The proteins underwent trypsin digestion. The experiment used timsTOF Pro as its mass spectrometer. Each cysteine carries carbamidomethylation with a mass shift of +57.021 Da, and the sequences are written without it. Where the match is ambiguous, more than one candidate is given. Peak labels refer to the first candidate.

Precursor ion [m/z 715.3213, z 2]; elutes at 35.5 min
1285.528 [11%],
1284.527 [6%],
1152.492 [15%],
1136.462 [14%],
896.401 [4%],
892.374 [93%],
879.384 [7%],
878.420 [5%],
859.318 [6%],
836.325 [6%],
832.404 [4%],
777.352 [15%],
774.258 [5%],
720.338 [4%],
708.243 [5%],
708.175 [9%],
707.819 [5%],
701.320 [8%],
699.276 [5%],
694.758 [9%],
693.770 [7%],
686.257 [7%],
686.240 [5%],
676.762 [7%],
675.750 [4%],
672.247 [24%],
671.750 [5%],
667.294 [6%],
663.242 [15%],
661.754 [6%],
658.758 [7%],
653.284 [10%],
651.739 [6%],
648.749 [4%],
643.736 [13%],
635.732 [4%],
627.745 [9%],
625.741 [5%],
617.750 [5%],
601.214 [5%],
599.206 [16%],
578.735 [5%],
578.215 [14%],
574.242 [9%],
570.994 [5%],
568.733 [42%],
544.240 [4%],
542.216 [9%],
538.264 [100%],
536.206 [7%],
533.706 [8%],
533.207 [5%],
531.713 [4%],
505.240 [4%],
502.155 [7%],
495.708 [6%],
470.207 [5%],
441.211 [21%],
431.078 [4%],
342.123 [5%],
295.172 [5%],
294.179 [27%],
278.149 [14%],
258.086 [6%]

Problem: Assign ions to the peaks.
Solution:
m/z 278.149: y2+
m/z 441.211: y3+
m/z 538.264: y4+
m/z 653.284: y5+
m/z 879.384: y7+
m/z 1136.462: y9+
m/z 568.733: y9++
m/z 294.179: b3+
m/z 777.352: b7+
m/z 892.374: b8+
m/z 1152.492: b10+
m/z 258.086: PC internal
m/z 342.123: PED internal
m/z 502.155: CPED internal
m/z 599.206: PCPED internal

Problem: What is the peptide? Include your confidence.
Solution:
  PPVPCPEDPYMK (prob. 99%)

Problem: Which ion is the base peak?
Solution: m/z 538.264, ion y4+, the last 4 residues (PYMK), charge 1+.